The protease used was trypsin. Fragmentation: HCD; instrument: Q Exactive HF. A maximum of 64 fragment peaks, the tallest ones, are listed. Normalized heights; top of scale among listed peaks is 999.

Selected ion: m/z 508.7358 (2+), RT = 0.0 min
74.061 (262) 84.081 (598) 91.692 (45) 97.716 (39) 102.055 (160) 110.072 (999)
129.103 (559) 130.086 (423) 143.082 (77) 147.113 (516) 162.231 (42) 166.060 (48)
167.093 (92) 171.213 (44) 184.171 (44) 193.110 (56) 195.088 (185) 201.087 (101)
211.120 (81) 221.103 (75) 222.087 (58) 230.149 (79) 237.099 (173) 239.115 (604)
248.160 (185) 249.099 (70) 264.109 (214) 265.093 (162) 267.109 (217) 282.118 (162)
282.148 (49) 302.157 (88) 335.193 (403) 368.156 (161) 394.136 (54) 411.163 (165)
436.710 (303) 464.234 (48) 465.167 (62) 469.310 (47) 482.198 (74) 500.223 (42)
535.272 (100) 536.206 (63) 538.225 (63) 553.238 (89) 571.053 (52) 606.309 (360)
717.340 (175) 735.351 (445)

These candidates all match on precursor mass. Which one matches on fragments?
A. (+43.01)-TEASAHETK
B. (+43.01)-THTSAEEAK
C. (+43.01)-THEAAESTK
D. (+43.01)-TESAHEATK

Selected: C, (+43.01)-THEAAESTK. The number of matched b and y ions is 3 for A, 4 for B, 12 for C and 3 for D.

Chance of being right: 0.90
Ions assigned: 147.11 y1 | 248.16 y2 | 335.19 y3 | 464.23 y4 | 535.27 y5 | 606.31 y6 | 735.35 y7 | 436.71 y8^2 | 282.12 b2 | 411.16 b3 | 482.20 b4 | 553.24 b5 | 129.10 y1-18 | 130.09 y1-17 | 230.15 y2-18 | 717.34 y7-18 | 264.11 b2-18 | 500.22 precursor-17^2 | 143.08 internal AA | 201.09 internal EA | 239.12 internal HE-28 | 249.10 internal HE-18 | 267.11 internal HE | 74.06 T immonium | 84.08 K-17 immonium | 102.06 E immonium | 110.07 H immonium